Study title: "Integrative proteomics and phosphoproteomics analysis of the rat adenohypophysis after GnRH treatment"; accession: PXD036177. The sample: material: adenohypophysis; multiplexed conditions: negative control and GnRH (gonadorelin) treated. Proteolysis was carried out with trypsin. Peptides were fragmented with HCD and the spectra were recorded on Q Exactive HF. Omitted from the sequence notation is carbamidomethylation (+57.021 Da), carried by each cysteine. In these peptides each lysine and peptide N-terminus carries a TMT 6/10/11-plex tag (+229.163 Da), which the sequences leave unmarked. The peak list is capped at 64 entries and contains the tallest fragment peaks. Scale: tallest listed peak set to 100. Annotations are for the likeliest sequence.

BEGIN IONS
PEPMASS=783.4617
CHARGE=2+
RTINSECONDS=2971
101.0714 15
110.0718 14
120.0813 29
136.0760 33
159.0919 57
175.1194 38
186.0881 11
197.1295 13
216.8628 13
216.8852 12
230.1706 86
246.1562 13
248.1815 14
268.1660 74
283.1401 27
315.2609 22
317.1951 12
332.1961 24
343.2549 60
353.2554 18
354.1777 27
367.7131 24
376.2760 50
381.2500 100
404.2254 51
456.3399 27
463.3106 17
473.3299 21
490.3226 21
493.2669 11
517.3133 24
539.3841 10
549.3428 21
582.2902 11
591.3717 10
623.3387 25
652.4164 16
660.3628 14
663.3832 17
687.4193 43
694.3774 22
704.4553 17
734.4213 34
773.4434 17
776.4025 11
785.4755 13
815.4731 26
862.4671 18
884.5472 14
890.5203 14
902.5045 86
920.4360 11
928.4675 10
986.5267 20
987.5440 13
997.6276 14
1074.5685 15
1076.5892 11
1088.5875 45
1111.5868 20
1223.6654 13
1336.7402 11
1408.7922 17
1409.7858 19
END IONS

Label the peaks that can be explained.
376.2760 (y1 +K), 591.3717 (y3 +SQ), 704.4553 (y4 +L), 890.5203 (y6 +AD), 1076.5892 (y7 +W), 1223.6654 (y8 +F), 343.2549 (b1 +L), 490.3226 (b2 +F), 862.4671 (b5 +WAD), 687.4193 (y4-17), 315.2609 (a1), 101.0714 (imm Q), 120.0813 (imm F), 159.0919 (imm W), 230.1706 (whole tag)

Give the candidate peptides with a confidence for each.
LFWADLSQK
Match probability: 99%
Alternative assignments: nothing close

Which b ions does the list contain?
b1, b2 and b5.